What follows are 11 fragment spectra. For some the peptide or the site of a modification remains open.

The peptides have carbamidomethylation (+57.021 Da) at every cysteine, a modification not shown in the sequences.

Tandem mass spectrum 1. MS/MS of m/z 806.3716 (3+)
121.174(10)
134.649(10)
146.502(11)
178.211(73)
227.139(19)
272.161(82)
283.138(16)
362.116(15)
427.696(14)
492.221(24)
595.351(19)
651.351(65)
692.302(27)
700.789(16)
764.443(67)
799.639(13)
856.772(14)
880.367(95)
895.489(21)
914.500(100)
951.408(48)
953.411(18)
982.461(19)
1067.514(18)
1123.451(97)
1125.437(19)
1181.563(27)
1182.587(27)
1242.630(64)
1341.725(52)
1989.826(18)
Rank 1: (pyro)-QRGNVLLMGDNIGDAGMAEGMER
Chance of being right: 0.90
Modifications: cyclisation to pyroglutamate on the N-terminus
Formula: C97H161N31O35S3
Protein: 5'-nucleotidase (LOC113508579, A0A7E5X2R7)
Residues: 227-249
Observed mass: 2416.093 Da
Peak labels:
121.174(10) "?"
134.649(10) "?"
146.502(11) "?"
178.211(73) "?"
227.139(19) "?"
272.161(82) "?"
283.138(16) "?"
362.116(15) "?"
427.696(14) "?"
492.221(24) "y4"
595.351(19) "?"
651.351(65) "b6"
692.302(27) "y6"
700.789(16) "?"
764.443(67) "b7"
799.639(13) "?"
856.772(14) "?"
880.367(95) "y8"
895.489(21) "b8"
914.500(100) "?"
951.408(48) "y9"
953.411(18) "?"
982.461(19) "?"
1067.514(18) "b10"
1123.451(97) "y11"
1125.437(19) "?"
1181.563(27) "b11"
1182.587(27) "?"
1242.630(64) "?"
1341.725(52) "?"
1989.826(18) "?"

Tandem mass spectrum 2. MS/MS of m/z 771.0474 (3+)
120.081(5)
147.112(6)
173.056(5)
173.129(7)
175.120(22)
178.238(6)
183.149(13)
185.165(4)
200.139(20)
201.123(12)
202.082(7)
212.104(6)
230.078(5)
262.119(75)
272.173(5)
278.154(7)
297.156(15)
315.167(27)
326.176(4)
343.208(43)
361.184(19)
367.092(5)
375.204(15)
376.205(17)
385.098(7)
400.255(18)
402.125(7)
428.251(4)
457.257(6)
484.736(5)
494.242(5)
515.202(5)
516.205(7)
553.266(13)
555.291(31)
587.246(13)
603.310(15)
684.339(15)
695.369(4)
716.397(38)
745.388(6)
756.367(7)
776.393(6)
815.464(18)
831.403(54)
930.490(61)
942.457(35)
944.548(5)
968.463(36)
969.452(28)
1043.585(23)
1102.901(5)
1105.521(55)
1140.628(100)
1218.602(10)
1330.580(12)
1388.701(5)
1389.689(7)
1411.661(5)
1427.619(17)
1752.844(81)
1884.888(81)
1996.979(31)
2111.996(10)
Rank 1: LSNIMSNYGLLHHFEPDAPR
Chance of being right: 0.99
Modifications: none
Formula: C103H155N29O30S
Protein: Alpha-2-macroglobulin receptor-associated protein (LOC113496681, A0A7E5VTW7)
Residues: 105-124
Observed mass: 2310.120 Da
Peak labels:
120.081(5) "immonium F"
147.112(6) "?"
173.056(5) "?"
173.129(7) "a2"
175.120(22) "y1"
178.238(6) "?"
183.149(13) "?"
185.165(4) "?"
200.139(20) "?"
201.123(12) "b2"
202.082(7) "SN internal"
212.104(6) "?"
230.078(5) "?"
262.119(75) "?"
272.173(5) "y2"
278.154(7) "?"
297.156(15) "b3-H2O"
315.167(27) "b3"
326.176(4) "?"
343.208(43) "y3"
361.184(19) "?"
367.092(5) "?"
375.204(15) "?"
376.205(17) "?"
385.098(7) "?"
400.255(18) "a4"
402.125(7) "?"
428.251(4) "b4"
457.257(6) "?"
484.736(5) "y8++"
494.242(5) "?"
515.202(5) "?"
516.205(7) "?"
553.266(13) "y9++"
555.291(31) "y5"
587.246(13) "?"
603.310(15) "?"
684.339(15) "y6"
695.369(4) "?"
716.397(38) "?"
745.388(6) "?"
756.367(7) "?"
776.393(6) "y13++"
815.464(18) "?"
831.403(54) "y7"
930.490(61) "?"
942.457(35) "y16++"
944.548(5) "?"
968.463(36) "y8"
969.452(28) "?"
1043.585(23) "?"
1102.901(5) "?"
1105.521(55) "y9"
1140.628(100) "?"
1218.602(10) "y10"
1330.580(12) "?"
1388.701(5) "y12"
1389.689(7) "?"
1411.661(5) "?"
1427.619(17) "?"
1752.844(81) "y15"
1884.888(81) "?"
1996.979(31) "y17"
2111.996(10) "?"

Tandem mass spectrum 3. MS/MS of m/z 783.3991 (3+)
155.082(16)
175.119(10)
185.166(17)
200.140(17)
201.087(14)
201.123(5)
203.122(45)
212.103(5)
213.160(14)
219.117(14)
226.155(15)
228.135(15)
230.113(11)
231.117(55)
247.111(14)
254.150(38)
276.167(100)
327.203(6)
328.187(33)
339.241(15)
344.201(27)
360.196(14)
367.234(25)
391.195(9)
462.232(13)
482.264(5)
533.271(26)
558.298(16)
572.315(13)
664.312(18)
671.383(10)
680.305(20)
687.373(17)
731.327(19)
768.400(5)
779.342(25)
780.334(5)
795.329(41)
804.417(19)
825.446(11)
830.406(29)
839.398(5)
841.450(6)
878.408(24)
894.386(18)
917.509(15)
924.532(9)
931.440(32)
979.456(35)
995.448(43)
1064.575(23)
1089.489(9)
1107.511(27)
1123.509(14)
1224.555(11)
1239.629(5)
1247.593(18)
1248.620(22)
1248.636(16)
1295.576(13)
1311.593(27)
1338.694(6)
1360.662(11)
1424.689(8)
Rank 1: MVLVDLPGVISTQTVDM(ox)AADTR
Chance of being right: 0.99
Modifications: oxidation on M17
Formula: C99H170N26O35S2
Protein: Dynamin-like GTPase OPA1, mitochondrial (LOC113505491, A0A7E5WU03)
Residues: 393-414
Observed mass: 2347.175 Da
Peak labels:
155.082(16) "PG internal"
175.119(10) "y1"
185.166(17) "VL-CO internal"
200.140(17) "?"
201.087(14) "?"
201.123(5) "IS internal"
203.122(45) "a2"
212.103(5) "TQ-H2O internal"
213.160(14) "VL internal"
219.117(14) "?"
226.155(15) "?"
228.135(15) "?"
230.113(11) "TQ internal"
231.117(55) "b2"
247.111(14) "?"
254.150(38) "PGV internal"
276.167(100) "y2"
327.203(6) "?"
328.187(33) "LVD internal"
339.241(15) "?"
344.201(27) "b3"
360.196(14) "?"
367.234(25) "LPGV internal"
391.195(9) "y3"
462.232(13) "y4"
482.264(5) "?"
533.271(26) "y5"
558.298(16) "b5"
572.315(13) "?"
664.312(18) "?"
671.383(10) "b6"
680.305(20) "y6"
687.373(17) "?"
731.327(19) "?"
768.400(5) "?"
779.342(25) "?"
780.334(5) "?"
795.329(41) "y7"
804.417(19) "?"
825.446(11) "b8"
830.406(29) "y16-H2O++"
839.398(5) "?"
841.450(6) "?"
878.408(24) "?"
894.386(18) "?"
917.509(15) "?"
924.532(9) "b9"
931.440(32) "?"
979.456(35) "?"
995.448(43) "y9"
1064.575(23) "?"
1089.489(9) "?"
1107.511(27) "?"
1123.509(14) "y10"
1224.555(11) "y11"
1239.629(5) "?"
1247.593(18) "y12-CH4SO"
1248.620(22) "?"
1248.636(16) "?"
1295.576(13) "?"
1311.593(27) "y12"
1338.694(6) "?"
1360.662(11) "?"
1424.689(8) "y13"

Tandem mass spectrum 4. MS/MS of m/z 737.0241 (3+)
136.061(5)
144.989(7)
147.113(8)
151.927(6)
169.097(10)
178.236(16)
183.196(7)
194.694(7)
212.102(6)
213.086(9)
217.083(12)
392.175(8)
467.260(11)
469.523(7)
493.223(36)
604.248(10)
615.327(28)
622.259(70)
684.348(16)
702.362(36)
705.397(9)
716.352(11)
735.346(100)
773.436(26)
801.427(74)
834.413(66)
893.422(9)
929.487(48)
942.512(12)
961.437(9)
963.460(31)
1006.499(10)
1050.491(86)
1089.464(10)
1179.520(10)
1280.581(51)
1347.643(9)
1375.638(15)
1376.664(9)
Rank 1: IRDMVSVQTESEVLETCGR
Chance of being right: 0.99
Modifications: only the fixed ones
Formula: C89H153N27O34S2
Protein: Cohesin subunit SA-1 isoform X1 (LOC113498292, A0A7E5W0K6)
Residues: 685-703
Observed mass: 2208.050 Da
Peak labels:
136.061(5) "?"
144.989(7) "?"
147.113(8) "?"
151.927(6) "?"
169.097(10) "?"
178.236(16) "?"
183.196(7) "?"
194.694(7) "?"
212.102(6) "?"
213.086(9) "?"
217.083(12) "ES internal"
392.175(8) "y3"
467.260(11) "?"
469.523(7) "?"
493.223(36) "y4"
604.248(10) "y5-H2O"
615.327(28) "b5"
622.259(70) "y5"
684.348(16) "b6-H2O"
702.362(36) "b6"
705.397(9) "?"
716.352(11) "?"
735.346(100) "y6"
773.436(26) "a7"
801.427(74) "b7"
834.413(66) "y7"
893.422(9) "?"
929.487(48) "b8"
942.512(12) "?"
961.437(9) "y17-H2O++"
963.460(31) "y8"
1006.499(10) "?"
1050.491(86) "y9"
1089.464(10) "?"
1179.520(10) "y10"
1280.581(51) "y11"
1347.643(9) "?"
1375.638(15) "b12"
1376.664(9) "?"

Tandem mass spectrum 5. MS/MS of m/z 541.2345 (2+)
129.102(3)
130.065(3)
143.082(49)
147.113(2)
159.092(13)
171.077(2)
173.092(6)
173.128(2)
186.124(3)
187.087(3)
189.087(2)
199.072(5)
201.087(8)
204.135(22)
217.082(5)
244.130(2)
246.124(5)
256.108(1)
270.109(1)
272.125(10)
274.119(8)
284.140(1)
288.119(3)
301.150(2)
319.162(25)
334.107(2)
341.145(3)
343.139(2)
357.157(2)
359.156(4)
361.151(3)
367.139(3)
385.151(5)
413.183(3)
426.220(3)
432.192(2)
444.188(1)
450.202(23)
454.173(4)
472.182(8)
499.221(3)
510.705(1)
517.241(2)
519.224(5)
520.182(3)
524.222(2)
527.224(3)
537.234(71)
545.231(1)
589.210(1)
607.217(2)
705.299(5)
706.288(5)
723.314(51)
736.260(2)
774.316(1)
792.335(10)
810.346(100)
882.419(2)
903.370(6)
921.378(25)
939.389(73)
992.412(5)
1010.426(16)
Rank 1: AAESWSMDGK
Chance of being right: 0.99
Modifications: none
Formula: C45H68N12O17S
Protein: peptidylprolyl isomerase (LOC113493388, A0A7E5VFS7)
Residues: 246-255
Observed mass: 1080.454 Da
Peak labels:
129.102(3) "y1-H2O"
130.065(3) "?"
143.082(49) "b2"
147.113(2) "y1"
159.092(13) "immonium W"
171.077(2) "?"
173.092(6) "AE-CO internal"
173.128(2) "?"
186.124(3) "y2-H2O"
187.087(3) "?"
189.087(2) "ES-CO internal"
199.072(5) "ES-H2O internal"
201.087(8) "AE internal"
204.135(22) "y2"
217.082(5) "ES internal"
244.130(2) "a3"
246.124(5) "SW-CO internal"
256.108(1) "SW-H2O internal"
270.109(1) "AES-H2O internal"
272.125(10) "b3"
274.119(8) "SW internal"
284.140(1) "?"
288.119(3) "AES internal"
301.150(2) "y3-H2O"
319.162(25) "y3"
334.107(2) "SMD internal"
341.145(3) "b4-H2O"
343.139(2) "SWS-H2O internal"
357.157(2) "?"
359.156(4) "b4"
361.151(3) "SWS internal"
367.139(3) "?"
385.151(5) "?"
413.183(3) "?"
426.220(3) "?"
432.192(2) "y4-H2O"
444.188(1) "?"
450.202(23) "y4"
454.173(4) "?"
472.182(8) "?"
499.221(3) "?"
510.705(1) "?"
517.241(2) "a5"
519.224(5) "y5-H2O"
520.182(3) "?"
524.222(2) "?"
527.224(3) "b5-H2O"
537.234(71) "y5"
545.231(1) "b5"
589.210(1) "?"
607.217(2) "?"
705.299(5) "y6-H2O"
706.288(5) "y6-NH3"
723.314(51) "y6"
736.260(2) "?"
774.316(1) "?"
792.335(10) "y7-H2O"
810.346(100) "y7"
882.419(2) "?"
903.370(6) "?"
921.378(25) "y8-H2O"
939.389(73) "y8"
992.412(5) "y9-H2O"
1010.426(16) "y9"

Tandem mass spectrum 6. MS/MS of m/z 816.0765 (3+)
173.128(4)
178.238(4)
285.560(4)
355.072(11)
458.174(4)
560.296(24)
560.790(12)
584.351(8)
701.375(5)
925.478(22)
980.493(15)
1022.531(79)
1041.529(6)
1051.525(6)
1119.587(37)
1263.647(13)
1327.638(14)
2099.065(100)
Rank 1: SLM(ox)PTSRPAAQGNPPPEDQAPLR
Chance of being right: 0.60
Other possibilities: other, probability 0.40
Observed mass: 2445.208 Da
Peak labels:
173.128(4) "a2"
178.238(4) "?"
285.560(4) "?"
355.072(11) "?"
458.174(4) "?"
560.296(24) "y10++"
560.790(12) "?"
584.351(8) "y5"
701.375(5) "?"
925.478(22) "y8"
980.493(15) "?"
1022.531(79) "y9"
1041.529(6) "y20-NH3++"
1051.525(6) "?"
1119.587(37) "y10"
1263.647(13) "b13-CH4SO"
1327.638(14) "b13"
2099.065(100) "y20"

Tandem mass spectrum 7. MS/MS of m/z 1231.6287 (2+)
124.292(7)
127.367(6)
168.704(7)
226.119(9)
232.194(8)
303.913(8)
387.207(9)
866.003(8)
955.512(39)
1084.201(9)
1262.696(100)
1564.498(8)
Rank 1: LICPSGTDQDLPPLPEPEGSVLK
Chance of being right: 0.60
Other possibilities: other, probability 0.40
Observed mass: 2461.243 Da
Peak labels:
124.292(7) "?"
127.367(6) "?"
168.704(7) "?"
226.119(9) "?"
232.194(8) "?"
303.913(8) "?"
387.207(9) "b3"
866.003(8) "?"
955.512(39) "y9"
1084.201(9) "?"
1262.696(100) "y12"
1564.498(8) "?"

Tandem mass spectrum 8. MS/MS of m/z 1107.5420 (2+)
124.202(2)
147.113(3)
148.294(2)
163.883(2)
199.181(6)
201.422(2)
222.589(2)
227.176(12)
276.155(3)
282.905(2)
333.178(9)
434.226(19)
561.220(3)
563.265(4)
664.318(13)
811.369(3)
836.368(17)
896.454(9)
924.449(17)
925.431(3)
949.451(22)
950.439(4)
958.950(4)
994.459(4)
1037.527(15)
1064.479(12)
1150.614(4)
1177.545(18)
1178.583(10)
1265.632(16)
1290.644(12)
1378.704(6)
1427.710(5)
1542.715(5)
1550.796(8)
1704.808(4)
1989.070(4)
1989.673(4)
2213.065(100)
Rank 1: LLASASEDHIIDIGDTETGEK
Chance of being right: 0.99
Modifications: none
Formula: C93H152N24O38
Observed mass: 2213.069 Da
Peak labels:
124.202(2) "?"
147.113(3) "y1"
148.294(2) "?"
163.883(2) "?"
199.181(6) "a2"
201.422(2) "?"
222.589(2) "?"
227.176(12) "b2"
276.155(3) "y2"
282.905(2) "?"
333.178(9) "y3"
434.226(19) "y4"
561.220(3) "?"
563.265(4) "y5"
664.318(13) "y6"
811.369(3) "?"
836.368(17) "y8"
896.454(9) "a9"
924.449(17) "b9"
925.431(3) "?"
949.451(22) "y9"
950.439(4) "y18-NH3++"
958.950(4) "y18++"
994.459(4) "y19++"
1037.527(15) "b10"
1064.479(12) "y10"
1150.614(4) "b11"
1177.545(18) "y11"
1178.583(10) "?"
1265.632(16) "b12"
1290.644(12) "y12"
1378.704(6) "b13"
1427.710(5) "y13"
1542.715(5) "y14"
1550.796(8) "b15"
1704.808(4) "?"
1989.070(4) "?"
1989.673(4) "?"
2213.065(100) "?"

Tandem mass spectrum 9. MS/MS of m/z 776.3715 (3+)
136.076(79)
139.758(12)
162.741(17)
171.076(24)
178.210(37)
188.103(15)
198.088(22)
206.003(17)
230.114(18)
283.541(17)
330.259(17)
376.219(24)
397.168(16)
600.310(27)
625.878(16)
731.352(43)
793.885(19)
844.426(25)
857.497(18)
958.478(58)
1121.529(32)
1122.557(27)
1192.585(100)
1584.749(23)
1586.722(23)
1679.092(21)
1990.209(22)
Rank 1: QSPTDTITQYAYNLMSHQTK
Chance of being right: 0.90
Modifications: none
Formula: C100H155N27O35S
Observed mass: 2326.093 Da
Peak labels:
136.076(79) "immonium Y"
139.758(12) "?"
162.741(17) "?"
171.076(24) "?"
178.210(37) "?"
188.103(15) "a2"
198.088(22) "b2-H2O"
206.003(17) "?"
230.114(18) "TQ internal"
283.541(17) "?"
330.259(17) "?"
376.219(24) "y3"
397.168(16) "b4-NH3"
600.310(27) "y5"
625.878(16) "?"
731.352(43) "y6"
793.885(19) "?"
844.426(25) "?"
857.497(18) "?"
958.478(58) "y8"
1121.529(32) "?"
1122.557(27) "?"
1192.585(100) "y10"
1584.749(23) "y13"
1586.722(23) "?"
1679.092(21) "?"
1990.209(22) "?"

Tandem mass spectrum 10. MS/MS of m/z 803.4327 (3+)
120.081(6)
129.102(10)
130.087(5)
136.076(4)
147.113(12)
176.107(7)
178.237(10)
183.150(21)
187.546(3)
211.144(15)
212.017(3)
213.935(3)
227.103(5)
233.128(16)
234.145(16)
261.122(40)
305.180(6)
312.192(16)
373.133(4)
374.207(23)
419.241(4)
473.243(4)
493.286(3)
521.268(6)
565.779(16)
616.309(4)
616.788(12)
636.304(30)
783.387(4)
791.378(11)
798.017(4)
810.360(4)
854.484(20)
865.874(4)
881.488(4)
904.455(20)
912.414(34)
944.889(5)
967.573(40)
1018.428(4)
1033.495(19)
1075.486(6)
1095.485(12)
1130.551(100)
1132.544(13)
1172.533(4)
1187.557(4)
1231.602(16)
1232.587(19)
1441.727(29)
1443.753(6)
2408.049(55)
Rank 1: KTNPIAASALPITPELNEEMIR
Chance of being right: 0.90
Modifications: none
Formula: C105H178N28O34S
Observed mass: 2407.276 Da
Peak labels:
120.081(6) "?"
129.102(10) "?"
130.087(5) "?"
136.076(4) "?"
147.113(12) "?"
176.107(7) "?"
178.237(10) "?"
183.150(21) "?"
187.546(3) "?"
211.144(15) "?"
212.017(3) "?"
213.935(3) "?"
227.103(5) "?"
233.128(16) "?"
234.145(16) "?"
261.122(40) "?"
305.180(6) "?"
312.192(16) "PIT internal"
373.133(4) "NEE internal"
374.207(23) "?"
419.241(4) "y3"
473.243(4) "?"
493.286(3) "?"
521.268(6) "?"
565.779(16) "y9++"
616.309(4) "y10++"
616.788(12) "?"
636.304(30) "?"
783.387(4) "?"
791.378(11) "y6"
798.017(4) "?"
810.360(4) "?"
854.484(20) "b9"
865.874(4) "?"
881.488(4) "?"
904.455(20) "y7"
912.414(34) "?"
944.889(5) "?"
967.573(40) "b10"
1018.428(4) "?"
1033.495(19) "y8"
1075.486(6) "?"
1095.485(12) "?"
1130.551(100) "y9"
1132.544(13) "?"
1172.533(4) "?"
1187.557(4) "?"
1231.602(16) "y10"
1232.587(19) "?"
1441.727(29) "y12"
1443.753(6) "?"
2408.049(55) "?"

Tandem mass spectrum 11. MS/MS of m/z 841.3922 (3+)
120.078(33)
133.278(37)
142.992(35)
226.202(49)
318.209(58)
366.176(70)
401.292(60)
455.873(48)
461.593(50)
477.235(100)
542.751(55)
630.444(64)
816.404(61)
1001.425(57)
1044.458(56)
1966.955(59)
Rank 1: DIHHALEHMFQDNSITEEVEK
Chance of being right: 0.60
Other possibilities: other, probability 0.40
Observed mass: 2521.155 Da
Peak labels:
120.078(33) "immonium F"
133.278(37) "?"
142.992(35) "?"
226.202(49) "?"
318.209(58) "?"
366.176(70) "b3"
401.292(60) "?"
455.873(48) "?"
461.593(50) "?"
477.235(100) "b8++"
542.751(55) "b9++"
630.444(64) "?"
816.404(61) "b7"
1001.425(57) "b17-NH3++"
1044.458(56) "?"
1966.955(59) "?"

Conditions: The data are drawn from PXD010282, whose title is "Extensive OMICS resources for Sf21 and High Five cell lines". Organisms in this study: Spodoptera frugiperda and Trichoplusia ni. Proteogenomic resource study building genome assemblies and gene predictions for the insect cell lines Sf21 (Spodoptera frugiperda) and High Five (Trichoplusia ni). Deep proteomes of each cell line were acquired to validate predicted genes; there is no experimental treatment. For digestion, trypsin was used. These are deconvoluted peaks, so an ion of higher charge, the precursor included, can appear at its 1+ m/z.